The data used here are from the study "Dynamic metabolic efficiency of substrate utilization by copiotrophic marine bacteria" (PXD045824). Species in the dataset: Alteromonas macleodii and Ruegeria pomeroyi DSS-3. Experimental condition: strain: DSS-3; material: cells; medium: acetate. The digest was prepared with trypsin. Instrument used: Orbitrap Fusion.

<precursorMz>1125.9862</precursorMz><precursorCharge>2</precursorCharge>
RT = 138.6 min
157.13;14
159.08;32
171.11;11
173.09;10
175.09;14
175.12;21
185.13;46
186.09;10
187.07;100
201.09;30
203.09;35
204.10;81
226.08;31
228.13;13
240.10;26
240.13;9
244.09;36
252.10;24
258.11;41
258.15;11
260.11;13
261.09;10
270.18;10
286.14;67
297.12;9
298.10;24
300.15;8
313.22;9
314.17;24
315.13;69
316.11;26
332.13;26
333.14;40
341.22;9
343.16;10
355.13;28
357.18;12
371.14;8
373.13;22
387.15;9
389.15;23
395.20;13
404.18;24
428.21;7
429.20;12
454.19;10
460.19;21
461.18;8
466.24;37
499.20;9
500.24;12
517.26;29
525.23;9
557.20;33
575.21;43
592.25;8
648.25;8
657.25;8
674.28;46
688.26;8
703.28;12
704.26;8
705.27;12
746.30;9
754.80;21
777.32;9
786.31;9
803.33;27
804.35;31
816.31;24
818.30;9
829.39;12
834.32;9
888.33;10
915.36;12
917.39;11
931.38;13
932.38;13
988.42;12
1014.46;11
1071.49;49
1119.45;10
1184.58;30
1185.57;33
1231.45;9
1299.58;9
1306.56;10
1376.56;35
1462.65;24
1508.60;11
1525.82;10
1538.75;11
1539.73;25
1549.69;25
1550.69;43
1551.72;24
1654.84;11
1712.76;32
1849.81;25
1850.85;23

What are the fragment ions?
204.10 = y2, 333.14 = y3, 404.18 = y4, 517.26 = y5, 203.09 = b2, 332.13 = b3, 460.19 = b4, 575.21 = b5, 674.28 = b6, 803.33 = b7, 931.38 = b8, 988.42 = b9, 1119.45 = b10, 1376.56 = b12, 186.09 = y2-H2O, 187.07 = y2-NH3, 315.13 = y3-H2O, 316.11 = y3-NH3, 387.15 = y4-NH3, 500.24 = y5-NH3, 557.20 = b5-H2O, 657.25 = b6-NH3, 786.31 = b7-NH3, 1231.45 = b11-NH3, 175.09 = a2, 228.13 = internal-AGV, 260.11 = internal-MAG, 270.18 = internal-GVL, 314.17 = internal-LAE, 341.22 = internal-AGVL, 343.16 = internal-QDV, 355.13 = internal-EQD-H2O, 373.13 = internal-EQD, 389.15 = internal-MEQ, 428.21 = internal-LAEN, 932.38 = b8 isotope

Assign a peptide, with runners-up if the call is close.
AMEQDVEQGMEQMAGVLAENA, 0.99
Likely co-fragmented peptide: DAVAGSNMNEGGSYGIHYSYDLGGGASFEAGYR [z=3] - 175.12 = y1, 286.14 = b3, 357.18 = b4, 395.20 = y3, 466.24 = y4, 829.39 = y7, 1014.46 = y10, 1071.49 = y11, 1184.58 = y12, 1462.65 = y14, 1549.69 = y15, 1712.76 = y16, 1849.81 = y17